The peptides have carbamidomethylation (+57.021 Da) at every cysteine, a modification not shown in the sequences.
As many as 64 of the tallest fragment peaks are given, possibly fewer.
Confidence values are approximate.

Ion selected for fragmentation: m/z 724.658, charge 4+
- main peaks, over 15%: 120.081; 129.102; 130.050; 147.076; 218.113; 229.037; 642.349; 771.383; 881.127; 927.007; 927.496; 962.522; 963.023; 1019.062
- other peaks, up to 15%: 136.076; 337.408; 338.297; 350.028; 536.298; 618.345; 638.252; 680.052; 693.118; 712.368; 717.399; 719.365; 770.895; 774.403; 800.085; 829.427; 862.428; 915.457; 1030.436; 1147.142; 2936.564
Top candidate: KKPMVVLGSSALQRNDGAAILAAVSSIAQ (strong, 90%)
Modifications: none; Formula: C125H219N37O39S; Theoretical neutral mass: 2894.6012 Da; Matched intensity: 53%; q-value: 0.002; Taxon: Homo sapiens; Measured neutral mass: 2894.603 Da; Residues the ladder does not order: P3-A18, A22-I27
Identified fragments: 129.102 b2++, 130.050 y1-NH3, 147.076 y1, 218.113 y2, 618.345 b18+++, 717.399 b21+++, 927.007 b18++, 962.522 b19++, 963.023 b19++ M+1, 1019.062 b20++

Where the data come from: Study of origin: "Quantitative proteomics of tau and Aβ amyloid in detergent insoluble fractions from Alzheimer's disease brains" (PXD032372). Species: Homo sapiens. Recorded for this sample: material: frontal cortex; clinical group: Alzheimer's disease. The digest was prepared with Lys-N. The spectra come from Orbitrap Eclipse, and fragmentation was by HCD.